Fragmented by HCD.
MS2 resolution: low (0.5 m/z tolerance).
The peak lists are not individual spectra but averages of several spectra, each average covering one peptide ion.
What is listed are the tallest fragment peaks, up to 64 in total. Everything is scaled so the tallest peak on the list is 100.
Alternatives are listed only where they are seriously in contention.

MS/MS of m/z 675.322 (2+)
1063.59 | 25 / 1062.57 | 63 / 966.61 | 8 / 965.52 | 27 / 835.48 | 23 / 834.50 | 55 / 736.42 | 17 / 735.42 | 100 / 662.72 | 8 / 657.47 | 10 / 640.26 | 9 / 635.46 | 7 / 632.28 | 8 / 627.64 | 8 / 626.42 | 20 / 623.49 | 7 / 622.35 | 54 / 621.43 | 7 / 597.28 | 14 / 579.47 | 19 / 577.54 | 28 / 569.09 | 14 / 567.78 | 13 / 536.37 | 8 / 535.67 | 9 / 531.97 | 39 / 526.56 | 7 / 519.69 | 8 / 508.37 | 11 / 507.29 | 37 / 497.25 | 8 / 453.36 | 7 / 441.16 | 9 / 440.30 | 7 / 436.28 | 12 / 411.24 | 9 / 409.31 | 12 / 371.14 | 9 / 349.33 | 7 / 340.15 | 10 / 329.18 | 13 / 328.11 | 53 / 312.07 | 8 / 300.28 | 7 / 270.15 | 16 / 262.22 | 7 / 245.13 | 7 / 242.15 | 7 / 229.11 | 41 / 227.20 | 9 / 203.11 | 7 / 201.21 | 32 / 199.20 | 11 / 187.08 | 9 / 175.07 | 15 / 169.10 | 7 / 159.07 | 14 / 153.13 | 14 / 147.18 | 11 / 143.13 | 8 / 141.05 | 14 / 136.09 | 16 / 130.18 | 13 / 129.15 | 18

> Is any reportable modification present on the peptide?
None to report.

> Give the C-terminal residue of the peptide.
Arginine, written R.

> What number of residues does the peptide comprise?
It contains 13 residues.

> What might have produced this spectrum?
ASEPMVIDASSSR
ID confidence: secure, 99%
Next best: none in contention

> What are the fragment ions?
- 735.42: y7
- 1062.57: y10
- 834.50: y8
- 622.35: y6
- 531.97: y10 2+
- 507.29: y5
- 965.52: y9
- 1063.59: y10 M+1
- 835.48: y8 M+1
- 736.42: y7 M+1
- 270.15: b3-H2O
- 175.07: y1
- 141.05: b2-H2O
- 597.28: b6-H2O
- 159.07: b2
- 436.28: y4
- 508.37: y5 M+1
- 966.61: y9 M+1
- 262.22: y2
- 349.33: y3
- 623.49: y6 M+1
- 245.13: y2-NH3

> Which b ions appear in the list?
b2.

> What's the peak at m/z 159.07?
The signal at m/z 159.07 is annotated b2: the first 2 residues (AS), charge 1+.

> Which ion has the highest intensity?
m/z 735.42 is y7: the last 7 residues (IDASSSR), charge 1+.